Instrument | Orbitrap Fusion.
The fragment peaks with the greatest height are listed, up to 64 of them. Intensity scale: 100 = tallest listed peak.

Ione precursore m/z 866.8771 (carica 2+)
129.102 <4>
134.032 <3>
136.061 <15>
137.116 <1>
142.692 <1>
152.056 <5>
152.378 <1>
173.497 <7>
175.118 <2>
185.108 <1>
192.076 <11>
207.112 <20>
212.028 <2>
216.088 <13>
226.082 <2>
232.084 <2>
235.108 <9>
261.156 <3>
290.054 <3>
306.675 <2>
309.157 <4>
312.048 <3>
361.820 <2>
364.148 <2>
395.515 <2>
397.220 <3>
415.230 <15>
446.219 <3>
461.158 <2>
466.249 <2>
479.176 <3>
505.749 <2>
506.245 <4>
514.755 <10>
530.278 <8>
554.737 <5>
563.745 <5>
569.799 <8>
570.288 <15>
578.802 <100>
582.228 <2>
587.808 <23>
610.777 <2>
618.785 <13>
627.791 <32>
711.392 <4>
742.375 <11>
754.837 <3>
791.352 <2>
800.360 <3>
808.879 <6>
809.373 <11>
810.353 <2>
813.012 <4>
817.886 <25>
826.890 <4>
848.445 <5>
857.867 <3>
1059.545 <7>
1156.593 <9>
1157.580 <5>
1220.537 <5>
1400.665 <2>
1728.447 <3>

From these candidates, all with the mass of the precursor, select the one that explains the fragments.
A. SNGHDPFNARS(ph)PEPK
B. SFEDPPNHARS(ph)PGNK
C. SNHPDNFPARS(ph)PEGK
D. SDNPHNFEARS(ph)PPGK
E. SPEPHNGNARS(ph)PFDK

It is B, SFEDPPNHARS(ph)PGNK.

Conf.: high
Peak annotations: y1-H2O (129.102), a2 (207.112), b2 (235.108), y2 (261.156), PPN internal (309.157), b3 (364.148), y4-H2O (397.220), y4 (415.230), PPNH internal (446.219), b4 (479.176), y10-H3PO4++ (530.278), y11-H3PO4++ (578.802), y5 (582.228), b11-H3PO4++ (610.777), y11-H2O++ (618.785), y11++ (627.791), y7-H3PO4 (711.392), y7-H2O (791.352), y7 (809.373), prec-H3PO4++ (817.886), y8-H3PO4 (848.445), prec-H2O++ (857.867), y10-H3PO4 (1059.545), y11-H3PO4 (1156.593), y11-H3PO4 isotope (1157.580), b11-H3PO4 (1220.537), y13-H3PO4 (1400.665)